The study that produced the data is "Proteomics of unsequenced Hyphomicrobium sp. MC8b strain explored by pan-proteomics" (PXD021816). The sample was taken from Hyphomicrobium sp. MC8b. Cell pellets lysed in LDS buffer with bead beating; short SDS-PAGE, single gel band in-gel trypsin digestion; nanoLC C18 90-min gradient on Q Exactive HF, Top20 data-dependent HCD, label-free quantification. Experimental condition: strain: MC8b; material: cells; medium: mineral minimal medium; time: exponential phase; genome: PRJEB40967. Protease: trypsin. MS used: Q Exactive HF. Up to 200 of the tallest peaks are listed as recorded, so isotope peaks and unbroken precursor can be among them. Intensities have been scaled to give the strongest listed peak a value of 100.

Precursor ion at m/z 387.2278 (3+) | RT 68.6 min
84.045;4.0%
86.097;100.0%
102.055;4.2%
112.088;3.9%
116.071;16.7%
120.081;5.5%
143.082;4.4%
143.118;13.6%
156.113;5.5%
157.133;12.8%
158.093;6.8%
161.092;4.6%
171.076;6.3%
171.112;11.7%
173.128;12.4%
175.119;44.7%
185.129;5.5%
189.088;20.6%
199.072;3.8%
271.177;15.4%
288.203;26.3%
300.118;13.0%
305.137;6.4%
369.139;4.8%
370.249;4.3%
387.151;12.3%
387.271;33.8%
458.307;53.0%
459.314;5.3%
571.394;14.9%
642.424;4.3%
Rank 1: STESIALAVLR, probability 0.99
Modified residues: none | Calculated monoisotopic mass: 1158.6608 Da | Precursor error: +0.6 ppm | Explained intensity: 78% | Bond coverage: 6 of 10 | Precursor neutral mass: 1158.662 Da | Order not shown by the fragments: S1-T2, E3-I5, A8-V9
Marked peaks: Imm-E-H2O at 84.05 | Imm-L/I at 86.10 | Imm-E at 102.06 | Imm-R-NH3 at 112.09 | int AV-CO at 143.12 | int IA-CO at 157.13 | y1-NH3+ at 158.09 | a2+ at 161.09 | b2-H2O+ at 171.08 | int AV at 171.11 | y1+ at 175.12 | int IA at 185.13 | b2+ at 189.09 | y2-NH3+ at 271.18 | y2+ at 288.20 | b3-H2O+ at 300.12 | y3-NH3+ at 370.25 | y4+ at 458.31 | y4+ M+1 at 459.31 | y5+ at 571.39 | y6+ at 642.42